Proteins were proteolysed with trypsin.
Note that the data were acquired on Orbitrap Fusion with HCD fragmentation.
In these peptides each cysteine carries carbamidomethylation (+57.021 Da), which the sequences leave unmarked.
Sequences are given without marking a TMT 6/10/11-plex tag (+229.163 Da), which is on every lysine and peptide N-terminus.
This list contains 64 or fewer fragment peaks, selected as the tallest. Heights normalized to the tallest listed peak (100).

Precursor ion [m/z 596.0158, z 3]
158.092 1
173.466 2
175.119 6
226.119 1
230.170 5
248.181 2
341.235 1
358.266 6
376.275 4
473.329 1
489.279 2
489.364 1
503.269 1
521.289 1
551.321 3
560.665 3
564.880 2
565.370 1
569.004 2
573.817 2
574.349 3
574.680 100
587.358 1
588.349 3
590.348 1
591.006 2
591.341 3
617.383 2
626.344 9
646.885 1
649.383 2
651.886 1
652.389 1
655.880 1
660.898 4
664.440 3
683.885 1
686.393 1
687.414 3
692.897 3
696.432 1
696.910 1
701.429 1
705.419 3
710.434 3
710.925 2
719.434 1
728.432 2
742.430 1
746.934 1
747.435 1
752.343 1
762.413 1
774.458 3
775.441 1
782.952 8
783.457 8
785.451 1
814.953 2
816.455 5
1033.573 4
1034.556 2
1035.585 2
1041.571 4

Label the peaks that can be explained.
[(175.119, "y1"), (489.279, "y4"), (588.349, "y5"), (687.414, "y6"), (816.455, "y7"), (1041.571, "y9"), (521.289, "y9^2+"), (655.880, "y11^2+"), (705.419, "y12^2+"), (649.383, "b9^2+"), (692.897, "b10^2+"), (742.430, "b11^2+"), (158.092, "y1-NH3"), (696.910, "y12-NH3^2+"), (728.432, "b4-NH3"), (683.885, "b10-H2O^2+"), (574.680, "p-CH4SO^3+"), (230.170, "tag ion")]

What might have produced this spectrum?
M[Oxidation]VLRPQEVVSVQR (fairly confident, 90%)

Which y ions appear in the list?
y1, y4, y5, y6, y7, y9, y11 and y12.

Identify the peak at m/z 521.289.
You are looking at y9^2+ at m/z 521.289, which corresponds to the last 9 residues (PQEVVSVQR), charge 2+.